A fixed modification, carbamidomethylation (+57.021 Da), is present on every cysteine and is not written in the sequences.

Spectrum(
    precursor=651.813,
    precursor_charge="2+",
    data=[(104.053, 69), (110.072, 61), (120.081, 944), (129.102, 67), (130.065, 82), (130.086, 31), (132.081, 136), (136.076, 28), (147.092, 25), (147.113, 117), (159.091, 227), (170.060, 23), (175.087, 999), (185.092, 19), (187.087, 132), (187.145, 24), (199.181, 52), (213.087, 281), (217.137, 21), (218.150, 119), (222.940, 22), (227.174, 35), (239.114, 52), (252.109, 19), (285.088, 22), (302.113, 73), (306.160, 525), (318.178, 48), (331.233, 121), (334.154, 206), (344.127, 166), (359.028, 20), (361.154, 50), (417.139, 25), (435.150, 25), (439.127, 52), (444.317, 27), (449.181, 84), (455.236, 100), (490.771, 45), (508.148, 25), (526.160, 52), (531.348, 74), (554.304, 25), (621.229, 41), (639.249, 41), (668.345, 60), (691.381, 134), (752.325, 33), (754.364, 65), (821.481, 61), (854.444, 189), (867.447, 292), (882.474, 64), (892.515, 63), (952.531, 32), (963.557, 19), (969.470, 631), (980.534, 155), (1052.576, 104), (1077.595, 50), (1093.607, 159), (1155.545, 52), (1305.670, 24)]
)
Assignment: FWDYCSLLAK
Confidence: confident
Mods: only the fixed ones
Theoretical neutral mass: 1301.6114 Da
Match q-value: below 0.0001
Protein: Putative guanosine polyphosphate pyrophosphohydrolase/synthetase (NVIE_011070, A0A060HP45)
Taxon: Nitrososphaera viennensis
Stretches of unproven order: none
Ion assignments: 120.081 F immonium, 129.102 y1-H2O, 130.086 y1-NH3, 136.076 Y immonium, 147.113 y1, 159.091 W immonium, 199.181 int(LL-CO), 218.150 y2, 227.174 int(LL), 302.113 int(WD), 306.160 a2, 331.233 y3, 334.154 b2, 361.154 int(CSL), 439.127 int(DYC), 444.317 y4, 449.181 b3, 526.160 int(DYCS), 531.348 y5, 691.381 y6, 854.444 y7, 969.470 y8, 1155.545 y9

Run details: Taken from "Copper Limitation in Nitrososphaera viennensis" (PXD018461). The material is from Nitrososphaera viennensis EN76. Enzymatic digestion was performed using trypsin. For these measurements the instrument was Q Exactive Plus. Fragment m/z values are singly charged equivalents where a charge could be assigned, and as recorded otherwise.